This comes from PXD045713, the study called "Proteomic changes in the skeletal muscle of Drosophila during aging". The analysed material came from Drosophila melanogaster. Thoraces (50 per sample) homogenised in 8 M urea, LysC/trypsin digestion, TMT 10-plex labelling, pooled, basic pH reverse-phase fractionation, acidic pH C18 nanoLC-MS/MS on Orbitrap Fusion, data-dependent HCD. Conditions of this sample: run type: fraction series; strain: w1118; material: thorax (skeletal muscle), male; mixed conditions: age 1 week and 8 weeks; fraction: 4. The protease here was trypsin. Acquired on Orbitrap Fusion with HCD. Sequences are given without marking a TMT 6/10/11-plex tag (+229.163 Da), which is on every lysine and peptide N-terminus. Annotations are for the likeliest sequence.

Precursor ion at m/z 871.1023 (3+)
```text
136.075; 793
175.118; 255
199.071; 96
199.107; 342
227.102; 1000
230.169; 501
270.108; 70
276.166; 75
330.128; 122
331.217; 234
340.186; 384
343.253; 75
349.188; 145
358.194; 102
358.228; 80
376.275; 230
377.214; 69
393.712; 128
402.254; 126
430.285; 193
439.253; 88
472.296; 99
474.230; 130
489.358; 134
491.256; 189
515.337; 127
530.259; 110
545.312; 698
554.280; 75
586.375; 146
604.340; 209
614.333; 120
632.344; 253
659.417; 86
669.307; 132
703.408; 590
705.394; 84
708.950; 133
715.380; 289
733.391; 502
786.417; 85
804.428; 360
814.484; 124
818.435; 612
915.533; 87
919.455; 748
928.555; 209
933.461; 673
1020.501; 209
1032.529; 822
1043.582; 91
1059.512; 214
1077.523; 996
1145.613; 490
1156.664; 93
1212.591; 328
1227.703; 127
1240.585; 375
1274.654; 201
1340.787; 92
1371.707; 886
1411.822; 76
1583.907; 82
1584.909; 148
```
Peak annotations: 227.102 int(PE) | 1077.523 b9 | 1371.707 y12 | 1032.529 y9 | 136.075 immonium Y | 919.455 b7 | 545.312 b3 | 933.461 y8 | 818.435 y7 | 703.408 y6 | 733.391 b5 | 230.169 tag ion | 1145.613 y10 | 340.186 int(PEI) | 1240.585 b10 | 804.428 b6 | 199.107 int(PE-CO) | 1212.591 a10 | 715.380 b5-H2O | 175.118 y1 | 632.344 b4 | 331.217 b1 | 1059.512 b9-H2O | 604.340 y5 | 1020.501 b8 | 1274.654 y11 | 430.285 b2 | 491.256 y4 | 669.307 int(PEIVDD) | 474.230 y4-NH3 | 330.128 int(VDD) | 614.333 b4-H2O | 439.253 int(PEIV) | 786.417 b6-H2O | 705.394 a5 | 276.166 y2 | 554.280 int(PEIVD) | 377.214 y3
Rank 1: TVDSTADTGYPEIVDDVINTTR
Estimated confidence: 0.99
Monoisotopic mass: 2610.2864 Da
Mass error: -0.5 ppm
Matched intensity: 83%
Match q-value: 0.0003
Protein: SAXO downstream of blistered (Sdb, A1Z9M5)
Residues: 434-455
Observed mass: 2610.285 Da